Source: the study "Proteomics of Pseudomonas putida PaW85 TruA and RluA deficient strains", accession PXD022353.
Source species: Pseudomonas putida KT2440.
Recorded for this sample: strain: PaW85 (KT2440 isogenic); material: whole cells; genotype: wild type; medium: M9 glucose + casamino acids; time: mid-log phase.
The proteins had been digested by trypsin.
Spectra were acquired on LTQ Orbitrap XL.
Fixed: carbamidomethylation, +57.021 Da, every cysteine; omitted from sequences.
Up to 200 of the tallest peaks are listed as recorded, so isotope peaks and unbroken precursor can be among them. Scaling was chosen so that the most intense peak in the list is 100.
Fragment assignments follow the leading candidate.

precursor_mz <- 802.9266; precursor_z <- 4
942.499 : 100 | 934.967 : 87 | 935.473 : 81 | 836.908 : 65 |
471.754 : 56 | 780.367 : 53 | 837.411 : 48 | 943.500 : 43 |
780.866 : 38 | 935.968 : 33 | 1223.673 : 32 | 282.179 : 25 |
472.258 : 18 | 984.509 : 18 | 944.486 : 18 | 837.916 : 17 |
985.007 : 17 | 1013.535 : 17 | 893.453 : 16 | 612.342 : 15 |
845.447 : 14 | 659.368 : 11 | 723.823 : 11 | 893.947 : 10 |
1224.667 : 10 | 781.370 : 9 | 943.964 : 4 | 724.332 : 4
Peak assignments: internal PLA at 282.18, y9^2+ at 471.75, y9^2+ M+1 at 472.26, y12^2+ at 612.34, y7 at 659.37, b13^2+ at 723.82, b14^2+ at 780.37, b14^2+ M+1 at 780.87, b14^2+ M+2 at 781.37, b15^2+ at 836.91, b15^2+ M+1 at 837.41, b15^2+ M+2 at 837.92, y8 at 845.45, b16^2+ at 893.45, b16^2+ M+1 at 893.95, b17-18^2+ at 934.97, b17-18^2+ M+1 at 935.47, b17-18^2+ M+2 at 935.97, y9 at 942.50, y9 M+1 at 943.50, b17^2+ at 943.96, b18-18^2+ at 984.51, b18-18^2+ M+1 at 985.01, y10 at 1013.54, y12 at 1223.67, y12 M+1 at 1224.67
Top candidate: MAPHPLFDVEGHDLIITVPLAPWEAALGAK
How sure: 0.90
Runners-up: none close
Mods: none | Elemental formula: C150H230N36O40S | Calculated monoisotopic mass: 3207.6791 Da | Precursor error: -0.6 ppm | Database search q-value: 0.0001 | Protein: Curved DNA-binding protein (cbpA, Q88DH7) | Position in protein: 212-241 | Taxon: Pseudomonas putida | Measured neutral mass: 3207.677 Da | Order not shown by the fragments: M1-D13, P19-L20, E24-K30